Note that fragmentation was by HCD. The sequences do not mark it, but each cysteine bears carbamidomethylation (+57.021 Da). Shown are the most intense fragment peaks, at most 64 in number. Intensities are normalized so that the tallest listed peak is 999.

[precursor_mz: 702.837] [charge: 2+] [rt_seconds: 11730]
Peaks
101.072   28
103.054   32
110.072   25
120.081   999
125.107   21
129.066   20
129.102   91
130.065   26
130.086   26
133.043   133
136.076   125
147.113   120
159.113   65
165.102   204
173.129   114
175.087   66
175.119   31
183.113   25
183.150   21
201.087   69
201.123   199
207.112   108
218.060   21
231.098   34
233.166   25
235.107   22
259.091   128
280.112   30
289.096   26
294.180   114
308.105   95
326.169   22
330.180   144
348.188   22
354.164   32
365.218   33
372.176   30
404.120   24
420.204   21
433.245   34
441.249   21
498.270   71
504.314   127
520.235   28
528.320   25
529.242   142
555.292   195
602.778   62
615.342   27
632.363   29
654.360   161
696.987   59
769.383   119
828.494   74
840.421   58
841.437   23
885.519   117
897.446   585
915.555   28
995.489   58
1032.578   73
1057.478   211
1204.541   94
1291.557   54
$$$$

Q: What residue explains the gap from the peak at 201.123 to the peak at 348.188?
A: The step is 147.065; phenylalanine (F) has residue mass 147.068 and matches it.

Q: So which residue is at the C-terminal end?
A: Lysine, written K.

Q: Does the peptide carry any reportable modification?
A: No, none to report.

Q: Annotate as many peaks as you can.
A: 101.07 -> int(GA-CO) | 120.08 -> F immonium | 129.07 -> int(GA) | 129.10 -> y1-H2O | 130.09 -> y1-NH3 | 133.04 -> C(cam) immonium | 147.11 -> y1 | 173.13 -> a2 | 183.11 -> b2-H2O | 201.12 -> b2 | 207.11 -> int(SF-CO) | 218.06 -> int(CG) | 235.11 -> int(SF) | 280.11 -> int(FC-CO) | 289.10 -> int(CGA) | 294.18 -> y2 | 308.11 -> int(FC) | 330.18 -> b3-H2O | 348.19 -> b3 | 404.12 -> int(CGAD) | 441.25 -> y3 | 498.27 -> y4 | 520.24 -> y10-H2O²⁺ | 529.24 -> y10²⁺ | 555.29 -> y5 | 602.78 -> y11²⁺ | 654.36 -> y6 | 769.38 -> y7 | 840.42 -> y8 | 897.45 -> y9 | 1057.48 -> y10 | 1204.54 -> y11

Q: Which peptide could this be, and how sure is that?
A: LSFCGADVGGFFK 0.99

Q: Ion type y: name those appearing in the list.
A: y1, y2, y3, y4, y5, y6, y7, y8, y9, y10 and y11.

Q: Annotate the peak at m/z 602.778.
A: m/z 602.778 is due to y11²⁺, that is, the last 11 residues (FCGADVGGFFK), charge 2+.

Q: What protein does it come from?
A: Neutral alpha-glucosidase AB (GANAB, Q14697), residues 641 to 653.